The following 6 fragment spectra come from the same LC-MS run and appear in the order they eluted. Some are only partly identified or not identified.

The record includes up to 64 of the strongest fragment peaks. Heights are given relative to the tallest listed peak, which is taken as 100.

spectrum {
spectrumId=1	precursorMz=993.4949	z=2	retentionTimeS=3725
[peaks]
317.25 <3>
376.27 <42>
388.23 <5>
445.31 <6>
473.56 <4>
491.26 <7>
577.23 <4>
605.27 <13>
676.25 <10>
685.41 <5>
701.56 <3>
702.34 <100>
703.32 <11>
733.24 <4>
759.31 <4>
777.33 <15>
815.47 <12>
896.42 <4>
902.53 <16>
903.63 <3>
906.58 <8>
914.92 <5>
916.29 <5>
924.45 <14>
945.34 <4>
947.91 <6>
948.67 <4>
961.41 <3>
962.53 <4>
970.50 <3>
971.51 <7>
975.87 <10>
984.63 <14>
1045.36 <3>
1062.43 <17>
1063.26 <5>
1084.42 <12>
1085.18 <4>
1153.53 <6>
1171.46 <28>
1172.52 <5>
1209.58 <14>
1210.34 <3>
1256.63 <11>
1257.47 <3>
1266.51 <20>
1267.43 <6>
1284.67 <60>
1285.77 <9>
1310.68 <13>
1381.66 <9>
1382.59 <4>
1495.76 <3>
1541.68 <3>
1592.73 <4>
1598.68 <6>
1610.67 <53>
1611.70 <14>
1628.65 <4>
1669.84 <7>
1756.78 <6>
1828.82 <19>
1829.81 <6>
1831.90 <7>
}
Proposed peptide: [TMT6plex]-SAGC[Carbamidomethyl]ATFC[Carbamidomethyl]SLPNDK[TMT6plex]
Confidence: firm, 99%
Modifications: a TMT 6/10/11-plex tag on the N-terminus, carbamidomethylation on C4, carbamidomethylation on C8 and a TMT 6/10/11-plex tag on K14
Backbone bonds with an ion: 11 of 13
From protein: WAP four-disulfide core domain protein 2 (WFDC2, Q14508)
Termini: one end was not made by the enzyme
Explained peaks: 317.25 b1 | 376.27 y1 | 388.23 b2 | 445.31 b3 | 491.26 y2 | 577.23 a4 | 605.27 b4 or y3 | 676.25 b5 | 685.41 y4-17 | 702.34 y4 | 703.32 y4 iso1 | 759.31 b6-18 | 777.33 b6 | 815.47 y5 | 896.42 a7 | 902.53 y6 | 903.63 y6 iso1 | 924.45 b7 | 984.63 parent-18^2+ | 1062.43 y7 | 1063.26 y7 iso1 | 1084.42 b8 | 1153.53 b9-18 | 1171.46 b9 | 1172.52 b9 iso1 | 1209.58 y8 | 1256.63 a10 | 1266.51 b10-18 | 1267.43 b10-18 iso1 | 1284.67 b10 | 1285.77 b10 iso1 | 1310.68 y9 | 1381.66 y10 or b11 | 1495.76 b12 | 1541.68 y11 | 1592.73 b13-18 | 1598.68 y12 | 1610.67 b13 | 1611.70 b13 iso1 | 1669.84 y13

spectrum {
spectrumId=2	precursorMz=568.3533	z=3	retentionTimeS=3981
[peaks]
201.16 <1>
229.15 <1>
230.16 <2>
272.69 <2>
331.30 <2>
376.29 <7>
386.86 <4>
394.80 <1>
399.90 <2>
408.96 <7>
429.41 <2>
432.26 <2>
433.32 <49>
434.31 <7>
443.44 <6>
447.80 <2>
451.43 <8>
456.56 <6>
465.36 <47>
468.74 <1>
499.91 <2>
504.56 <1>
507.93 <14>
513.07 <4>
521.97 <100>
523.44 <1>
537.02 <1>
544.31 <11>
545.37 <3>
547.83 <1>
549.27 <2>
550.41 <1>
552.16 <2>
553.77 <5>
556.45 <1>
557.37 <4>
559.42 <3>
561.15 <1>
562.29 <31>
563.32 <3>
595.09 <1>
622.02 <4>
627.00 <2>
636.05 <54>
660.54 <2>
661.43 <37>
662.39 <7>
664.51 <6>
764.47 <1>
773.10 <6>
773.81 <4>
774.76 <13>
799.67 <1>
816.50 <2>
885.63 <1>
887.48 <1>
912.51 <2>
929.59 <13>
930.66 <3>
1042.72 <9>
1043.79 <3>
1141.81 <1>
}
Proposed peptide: [TMT6plex]-RESLTLIVEGK[TMT6plex]
Confidence: firm, 99%
Modifications: a TMT 6/10/11-plex tag on the N-terminus and a TMT 6/10/11-plex tag on K11
Backbone bonds with an ion: 6 of 10
From protein: CD166 antigen (ALCAM, Q13740)
Explained peaks: 331.30 y4^2+ | 376.29 y1 | 399.90 b5-18^2+ | 408.96 b5^2+ | 433.32 y2 | 434.31 y2 iso1 | 465.36 b6^2+ | 521.97 b7^2+ | 544.31 y3-18 | 562.29 y3 | 563.32 y3 iso1 | 636.05 b9^2+ | 661.43 y4 | 662.39 y4 iso1 | 664.51 b10^2+ | 816.50 b5 | 929.59 b6 | 930.66 b6 iso1 | 1042.72 b7 | 1043.79 b7 iso1

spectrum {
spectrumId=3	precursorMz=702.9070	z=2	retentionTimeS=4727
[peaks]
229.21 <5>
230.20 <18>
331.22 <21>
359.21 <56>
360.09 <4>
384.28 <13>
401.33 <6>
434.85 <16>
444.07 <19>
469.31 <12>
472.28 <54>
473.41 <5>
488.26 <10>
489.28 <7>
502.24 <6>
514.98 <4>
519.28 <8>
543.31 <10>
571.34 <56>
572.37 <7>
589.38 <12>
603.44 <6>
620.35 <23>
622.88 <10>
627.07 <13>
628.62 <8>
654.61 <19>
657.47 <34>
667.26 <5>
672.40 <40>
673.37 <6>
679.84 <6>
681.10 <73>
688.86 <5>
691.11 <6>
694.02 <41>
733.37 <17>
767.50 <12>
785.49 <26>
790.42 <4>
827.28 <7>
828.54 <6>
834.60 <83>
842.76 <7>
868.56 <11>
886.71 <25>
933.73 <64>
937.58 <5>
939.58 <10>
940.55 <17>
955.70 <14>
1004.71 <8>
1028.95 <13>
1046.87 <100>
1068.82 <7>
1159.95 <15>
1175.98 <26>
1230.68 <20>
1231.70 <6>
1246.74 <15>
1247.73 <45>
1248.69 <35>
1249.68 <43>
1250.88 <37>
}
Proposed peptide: [TMT6plex]-ELVTLTC[Carbamidomethyl]LAR
Confidence: firm, 99%
Modifications: a TMT 6/10/11-plex tag on the N-terminus and carbamidomethylation on C7
Backbone bonds with an ion: 6 of 9
Termini: one end was not made by the enzyme
Explained peaks: 229.21 y2-17 | 331.22 a1 | 359.21 y3 or b1 | 472.28 b2 | 473.41 b2 iso1 | 502.24 y4-17 | 519.28 y4 | 543.31 a3 | 571.34 b3 | 572.37 b3 iso1 | 620.35 y5 | 672.40 b4 | 673.37 b4 iso1 | 694.02 parent-18^2+ | 733.37 y6 | 767.50 b5-18 | 785.49 b5 | 834.60 y7 | 868.56 b6-18 | 1230.68 b9 | 1231.70 b9 iso1

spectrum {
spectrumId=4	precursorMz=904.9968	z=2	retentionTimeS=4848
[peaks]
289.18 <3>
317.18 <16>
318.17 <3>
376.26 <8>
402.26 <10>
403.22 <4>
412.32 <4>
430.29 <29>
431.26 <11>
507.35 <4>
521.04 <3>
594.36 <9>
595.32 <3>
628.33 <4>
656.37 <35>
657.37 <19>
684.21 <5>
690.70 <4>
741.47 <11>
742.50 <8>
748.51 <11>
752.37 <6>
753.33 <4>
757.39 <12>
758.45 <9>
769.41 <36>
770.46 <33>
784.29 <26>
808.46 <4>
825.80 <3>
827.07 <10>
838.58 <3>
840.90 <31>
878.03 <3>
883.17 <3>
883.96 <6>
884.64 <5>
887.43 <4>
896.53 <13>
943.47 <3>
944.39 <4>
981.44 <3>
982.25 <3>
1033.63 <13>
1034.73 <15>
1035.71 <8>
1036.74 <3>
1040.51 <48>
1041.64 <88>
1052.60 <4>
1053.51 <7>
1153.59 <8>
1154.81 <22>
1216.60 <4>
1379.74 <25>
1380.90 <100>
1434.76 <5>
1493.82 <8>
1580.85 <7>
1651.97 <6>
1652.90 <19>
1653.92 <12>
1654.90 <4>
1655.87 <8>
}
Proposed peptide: [TMT6plex]-SLPELPGEYSMK[TMT6plex]
Confidence: firm, 99%
Modifications: a TMT 6/10/11-plex tag on the N-terminus and a TMT 6/10/11-plex tag on K12
Backbone bonds with an ion: 9 of 11
From protein: Alpha-2-macroglobulin (A2M, P01023)
Termini: one end was not made by the enzyme
Explained peaks: 289.18 a1 | 317.18 b1 | 376.26 y1 | 402.26 a2 | 412.32 b2-18 | 430.29 b2 | 431.26 b2 iso1 | 507.35 y2 | 594.36 y3 | 595.32 y3 iso1 | 628.33 a4 | 656.37 b4 | 657.37 b4 iso1 | 741.47 a5 | 757.39 y4 | 769.41 b5 | 838.58 a6 | 943.47 y6 | 1040.51 y7 | 1052.60 b8 | 1153.59 y8 | 1379.74 y10

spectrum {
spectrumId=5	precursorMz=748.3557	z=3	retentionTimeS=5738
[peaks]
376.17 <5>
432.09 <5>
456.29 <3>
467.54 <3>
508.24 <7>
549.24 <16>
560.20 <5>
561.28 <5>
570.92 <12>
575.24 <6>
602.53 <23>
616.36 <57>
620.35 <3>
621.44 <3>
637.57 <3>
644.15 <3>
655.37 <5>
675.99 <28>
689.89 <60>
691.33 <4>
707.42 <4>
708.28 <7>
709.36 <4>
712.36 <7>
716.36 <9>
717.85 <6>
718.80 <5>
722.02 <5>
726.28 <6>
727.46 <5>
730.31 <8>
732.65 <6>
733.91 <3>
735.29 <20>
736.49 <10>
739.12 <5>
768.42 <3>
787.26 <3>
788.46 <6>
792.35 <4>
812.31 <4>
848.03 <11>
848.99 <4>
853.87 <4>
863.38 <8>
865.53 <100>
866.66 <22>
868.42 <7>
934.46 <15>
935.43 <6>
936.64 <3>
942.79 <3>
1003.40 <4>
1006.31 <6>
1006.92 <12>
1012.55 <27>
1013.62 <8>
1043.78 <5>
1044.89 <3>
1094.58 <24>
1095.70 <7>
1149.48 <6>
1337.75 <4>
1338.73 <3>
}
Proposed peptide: [TMT6plex]-FGN[Deamidated]ADGAAC[Carbamidomethyl]HFPFIFEGR
Confidence: good, 95%
Modifications: a TMT 6/10/11-plex tag on the N-terminus, deamidation on N3 and carbamidomethylation on C9
Backbone bonds with an ion: 13 of 17
From protein: Matrix metalloproteinase-9 (MMP9, P14780)
Explained peaks: 508.24 y4 | 549.24 b3 | 575.24 y9^2+ | 616.36 b10^2+ | 620.35 b4 | 621.44 y5 | 655.37 y10^2+ | 689.89 b11^2+ | 726.28 y12^2+ | 735.29 b5 | 736.49 b5 iso1 | 768.42 y6 | 792.35 b6 | 848.03 y15^2+ | 863.38 b7 | 865.53 y7 | 866.66 y7 iso1 | 868.42 b14^2+ | 934.46 b8 | 935.43 b8 iso1 | 1006.92 b16^2+ | 1012.55 y8 | 1013.62 y8 iso1 | 1094.58 b9 | 1095.70 b9 iso1

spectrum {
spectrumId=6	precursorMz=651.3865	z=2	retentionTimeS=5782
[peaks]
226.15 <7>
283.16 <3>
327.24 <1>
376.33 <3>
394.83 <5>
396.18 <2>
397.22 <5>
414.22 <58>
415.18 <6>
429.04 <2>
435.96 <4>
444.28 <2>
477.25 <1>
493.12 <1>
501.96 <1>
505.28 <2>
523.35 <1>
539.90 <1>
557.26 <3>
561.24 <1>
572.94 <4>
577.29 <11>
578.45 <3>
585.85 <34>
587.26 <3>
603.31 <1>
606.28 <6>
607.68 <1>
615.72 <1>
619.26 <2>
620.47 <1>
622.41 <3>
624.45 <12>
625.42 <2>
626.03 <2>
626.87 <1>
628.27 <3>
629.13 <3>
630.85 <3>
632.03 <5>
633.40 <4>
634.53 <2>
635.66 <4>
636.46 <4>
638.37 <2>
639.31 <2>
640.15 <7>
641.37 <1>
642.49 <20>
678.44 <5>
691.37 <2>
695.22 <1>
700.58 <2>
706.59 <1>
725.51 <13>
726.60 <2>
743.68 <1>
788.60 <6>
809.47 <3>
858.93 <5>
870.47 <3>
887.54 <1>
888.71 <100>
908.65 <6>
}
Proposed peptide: [TMT6plex]-LAPITYPQGL
Confidence: tentative, 55%
Explained peaks: 414.22 y4 or b2 | 577.29 y5 | 578.45 y5 iso1 | 624.45 b4 | 625.42 b4 iso1 | 642.49 parent-18^2+ | 678.44 y6 | 725.51 b5 | 726.60 b5 iso1 | 888.71 b6 or y8

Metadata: Species of origin: Homo sapiens. Exploratory study of the host proteome in bronchoalveolar lavage fluid supernatant from tuberculosis patients, comparing active pretreatment TB cases with clinically cured patients at the end of standard 6-month therapy (one of whom later relapsed). All ten patient samples were multiplexed in a single TMT 10-plex set and fractionated into 10 fractions before LC-MS. BALF supernatant filtered, concentrated, albumin/IgG depleted, acetone precipitated, FASP trypsin digestion, TMT 10-plex labelling, pooled, C18 StageTip high-pH fractionation (10 fractions); nanoLC C18, Orbitrap Fusion Lumos, positive DDA SPS-MS3. Conditions of this sample: material: bronchoalveolar lavage fluid supernatant; mixed groups: active TB pretreatment and end of treatment in one TMT set; extract: albumin and IgG depleted, C18 StageTip fractionated peptides; fraction: fraction 6. Protein digestion was performed with trypsin. Measured on Orbitrap Fusion Lumos (CID). The fragment scans are low resolution (about ±0.5 m/z).